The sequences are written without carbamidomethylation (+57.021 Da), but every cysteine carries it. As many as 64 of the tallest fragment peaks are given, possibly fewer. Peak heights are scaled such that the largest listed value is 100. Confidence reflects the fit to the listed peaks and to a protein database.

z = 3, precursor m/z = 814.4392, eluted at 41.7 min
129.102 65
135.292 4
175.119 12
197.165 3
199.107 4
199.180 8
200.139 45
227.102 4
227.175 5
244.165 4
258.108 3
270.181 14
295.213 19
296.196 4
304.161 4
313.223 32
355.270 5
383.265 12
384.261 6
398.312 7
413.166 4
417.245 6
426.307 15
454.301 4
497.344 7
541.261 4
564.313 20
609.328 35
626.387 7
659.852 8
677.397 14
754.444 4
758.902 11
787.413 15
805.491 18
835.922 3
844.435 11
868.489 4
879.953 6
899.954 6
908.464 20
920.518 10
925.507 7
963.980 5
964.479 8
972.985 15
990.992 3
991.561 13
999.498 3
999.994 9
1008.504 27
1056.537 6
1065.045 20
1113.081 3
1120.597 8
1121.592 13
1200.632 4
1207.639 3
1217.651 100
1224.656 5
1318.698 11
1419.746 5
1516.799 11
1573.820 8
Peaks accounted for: y1 = 175.119, y2 = 304.161, y3 = 417.245, y4 = 564.313, y5 = 677.397, y6 = 805.491, y7 = 920.518, y8 = 991.561, y9 = 1120.597, y10 = 1217.651, y10(2+) = 609.328, y11 = 1318.698, y11(2+) = 659.852, y12 = 1419.746, y13 = 1516.799, y13(2+) = 758.902, y14 = 1573.820, y14(2+) = 787.413, y15(2+) = 844.435, y16(2+) = 879.953, y17(2+) = 908.464, y18(2+) = 972.985, y19(2+) = 1008.504, y20(2+) = 1065.045, y21(2+) = 1121.592, b2 = 200.139, b3 = 313.223, b4 = 426.307, b5 = 497.344, b6 = 626.387, b8 = 754.444, b9 = 868.489, b10 = 925.507, b13 = 1224.656, y10-NH3 = 1200.632, y15-NH3(2+) = 835.922, y17-NH3(2+) = 899.954, y18-H2O(2+) = 963.980, y18-NH3(2+) = 964.479, y19-H2O(2+) = 999.498, y19-NH3(2+) = 999.994, y20-NH3(2+) = 1056.537, y21-NH3(2+) = 1113.081, b3-H2O = 295.213, b3-NH3 = 296.196, b13-NH3 = 1207.639, a4 = 398.312, PT internal = 199.107, II-CO internal = 199.180, PE internal = 227.102, II internal = 227.175, AEG internal = 258.108, KII internal = 355.270, PEAD internal = 413.166, PEADK internal = 541.261
Top candidate: AKIIAEGANGPTTPEADKIFLER (0.99)
Calculated monoisotopic mass: 2440.2962 Da | Precursor mass error: -0.2 ppm | Intensity explained: 85% | Cleavages seen: 21 of 22

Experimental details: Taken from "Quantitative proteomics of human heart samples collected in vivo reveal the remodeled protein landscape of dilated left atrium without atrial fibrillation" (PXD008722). Sample origin: Homo sapiens. The sample was digested using trypsin. Instrument = Q Exactive; fragmentation = HCD.